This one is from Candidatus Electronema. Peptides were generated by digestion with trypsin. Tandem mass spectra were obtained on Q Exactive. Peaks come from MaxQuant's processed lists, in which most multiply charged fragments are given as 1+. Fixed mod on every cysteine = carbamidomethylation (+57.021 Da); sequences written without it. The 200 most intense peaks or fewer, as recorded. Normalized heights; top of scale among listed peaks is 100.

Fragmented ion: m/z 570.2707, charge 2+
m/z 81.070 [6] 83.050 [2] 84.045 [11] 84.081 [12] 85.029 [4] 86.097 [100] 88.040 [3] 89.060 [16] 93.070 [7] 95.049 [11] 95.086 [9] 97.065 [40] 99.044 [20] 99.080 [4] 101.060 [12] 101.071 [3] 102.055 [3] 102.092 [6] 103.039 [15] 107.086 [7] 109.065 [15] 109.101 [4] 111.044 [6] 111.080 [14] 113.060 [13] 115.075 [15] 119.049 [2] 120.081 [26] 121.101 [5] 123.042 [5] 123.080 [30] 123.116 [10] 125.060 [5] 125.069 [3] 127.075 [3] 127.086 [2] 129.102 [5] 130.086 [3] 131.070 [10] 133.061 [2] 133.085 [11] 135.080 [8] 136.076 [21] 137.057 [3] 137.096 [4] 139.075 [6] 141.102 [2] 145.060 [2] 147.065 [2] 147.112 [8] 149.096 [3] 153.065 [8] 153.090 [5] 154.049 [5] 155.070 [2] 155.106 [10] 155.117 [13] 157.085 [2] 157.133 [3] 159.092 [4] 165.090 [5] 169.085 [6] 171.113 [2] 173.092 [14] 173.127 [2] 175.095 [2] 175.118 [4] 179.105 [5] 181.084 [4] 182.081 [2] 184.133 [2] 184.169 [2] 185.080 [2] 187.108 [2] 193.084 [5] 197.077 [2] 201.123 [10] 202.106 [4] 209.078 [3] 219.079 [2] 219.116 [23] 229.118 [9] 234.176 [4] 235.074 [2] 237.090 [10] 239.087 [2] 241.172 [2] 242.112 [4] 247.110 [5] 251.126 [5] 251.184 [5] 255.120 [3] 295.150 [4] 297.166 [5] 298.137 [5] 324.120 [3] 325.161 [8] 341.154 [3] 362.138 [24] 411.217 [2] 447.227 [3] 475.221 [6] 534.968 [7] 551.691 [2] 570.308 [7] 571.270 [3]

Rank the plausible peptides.
M(+15.99)VDILDISM(+15.99)A
Match confidence: 0.95

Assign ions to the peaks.
- L/I immonium, 86.097
- b3, 362.138
- a2, 219.116
- y2-CH4SO, 173.092
- y2, 237.090
- b4, 475.221
- b2, 247.110
- b3-CH4SO, 298.137
- y3, 324.120
- a4, 447.227
- D immonium, 88.040
- y2-H2O, 219.079

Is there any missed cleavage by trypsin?
No missed cleavages.

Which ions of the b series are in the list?
b2, b3 and b4.

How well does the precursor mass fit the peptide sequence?
We calculate m/z 570.2698, so the error is +1.6 ppm.